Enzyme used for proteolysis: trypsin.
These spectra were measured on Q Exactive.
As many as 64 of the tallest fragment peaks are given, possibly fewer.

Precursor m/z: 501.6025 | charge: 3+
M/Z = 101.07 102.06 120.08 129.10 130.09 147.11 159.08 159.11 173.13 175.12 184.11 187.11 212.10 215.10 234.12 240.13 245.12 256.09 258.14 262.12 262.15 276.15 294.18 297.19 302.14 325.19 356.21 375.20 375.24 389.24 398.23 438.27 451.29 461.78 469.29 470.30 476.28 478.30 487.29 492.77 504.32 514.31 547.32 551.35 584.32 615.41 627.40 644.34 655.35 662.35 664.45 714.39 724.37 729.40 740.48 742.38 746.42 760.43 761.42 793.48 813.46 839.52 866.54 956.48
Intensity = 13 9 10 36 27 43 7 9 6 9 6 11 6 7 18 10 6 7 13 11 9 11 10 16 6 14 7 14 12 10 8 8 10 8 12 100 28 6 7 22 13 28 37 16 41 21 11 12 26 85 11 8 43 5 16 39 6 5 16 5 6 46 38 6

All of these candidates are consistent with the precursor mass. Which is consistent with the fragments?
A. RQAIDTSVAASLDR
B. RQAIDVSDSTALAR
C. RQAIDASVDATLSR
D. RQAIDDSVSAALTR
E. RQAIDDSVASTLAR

The peptide is RQAIDASVDATLSR (C). b and y ions matched in the spectrum: 4 for A, 4 for B, 12 for C, 4 for D and 6 for E.

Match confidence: 0.99
Peak labels:
imm Q	101.07
y1	175.12
int. ASV-H2O	240.13
y2-NH3	245.12
int. ASV	258.14
y2	262.15
int. SVD	302.14
b3	356.21
b4	469.29
y4	476.28
y5	547.32
b5	584.32
y6-H2O	644.34
b6	655.35
y6	662.35
a7	714.39
b7-H2O	724.37
b7	742.38
y7	761.42
b9	956.48